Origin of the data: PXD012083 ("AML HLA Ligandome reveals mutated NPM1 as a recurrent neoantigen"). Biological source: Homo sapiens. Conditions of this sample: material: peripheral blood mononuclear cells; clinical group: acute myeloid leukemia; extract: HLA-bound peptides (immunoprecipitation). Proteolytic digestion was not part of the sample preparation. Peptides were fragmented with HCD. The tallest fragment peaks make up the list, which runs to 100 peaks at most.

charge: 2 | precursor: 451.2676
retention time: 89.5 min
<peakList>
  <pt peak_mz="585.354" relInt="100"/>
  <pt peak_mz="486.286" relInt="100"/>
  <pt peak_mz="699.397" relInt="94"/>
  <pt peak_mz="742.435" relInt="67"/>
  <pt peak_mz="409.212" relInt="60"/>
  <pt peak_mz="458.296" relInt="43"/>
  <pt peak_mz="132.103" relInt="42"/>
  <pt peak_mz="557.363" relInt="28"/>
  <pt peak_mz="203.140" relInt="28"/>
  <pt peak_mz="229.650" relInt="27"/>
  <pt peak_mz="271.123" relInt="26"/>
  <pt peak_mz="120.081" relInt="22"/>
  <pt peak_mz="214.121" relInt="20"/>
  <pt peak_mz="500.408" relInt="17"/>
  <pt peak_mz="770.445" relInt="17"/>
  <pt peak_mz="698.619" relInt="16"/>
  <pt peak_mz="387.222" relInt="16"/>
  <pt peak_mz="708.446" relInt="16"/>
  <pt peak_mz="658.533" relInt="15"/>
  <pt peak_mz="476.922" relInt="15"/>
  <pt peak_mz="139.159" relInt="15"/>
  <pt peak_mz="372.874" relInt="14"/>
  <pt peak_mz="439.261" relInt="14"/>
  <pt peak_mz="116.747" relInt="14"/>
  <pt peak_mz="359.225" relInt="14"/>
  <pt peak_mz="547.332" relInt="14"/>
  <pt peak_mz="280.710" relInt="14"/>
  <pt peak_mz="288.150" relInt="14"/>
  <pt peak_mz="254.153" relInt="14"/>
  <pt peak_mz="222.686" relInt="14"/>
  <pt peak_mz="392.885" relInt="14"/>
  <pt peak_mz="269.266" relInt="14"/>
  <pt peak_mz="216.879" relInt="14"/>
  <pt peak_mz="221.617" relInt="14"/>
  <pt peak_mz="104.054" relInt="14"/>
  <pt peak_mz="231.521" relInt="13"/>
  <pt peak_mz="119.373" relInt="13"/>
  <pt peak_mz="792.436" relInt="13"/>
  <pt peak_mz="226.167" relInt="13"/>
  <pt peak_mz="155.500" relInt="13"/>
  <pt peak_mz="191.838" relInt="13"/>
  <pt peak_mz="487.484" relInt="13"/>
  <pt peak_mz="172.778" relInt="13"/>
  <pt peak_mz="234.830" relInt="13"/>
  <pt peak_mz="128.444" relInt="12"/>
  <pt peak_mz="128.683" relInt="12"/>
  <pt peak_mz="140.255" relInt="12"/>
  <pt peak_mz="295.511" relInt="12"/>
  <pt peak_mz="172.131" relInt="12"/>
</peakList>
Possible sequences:
1) MRVVVNAL, 99%
Modified residues: none; Calculated mass: 900.5215 Da; Explained intensity: 44%; Bonds covered: 6 of 7; Order taken from the database: M1-R2
Matched peaks: b5 585.354 | b4 486.286 | b6 699.397 | y1 132.103 | a5 557.363 | y2 203.140 | b2-NH3 271.123 | int(VN) 214.121 | b7 770.445 | b3 387.222 | a3 359.225 | b2 288.150 | Imm-M 104.054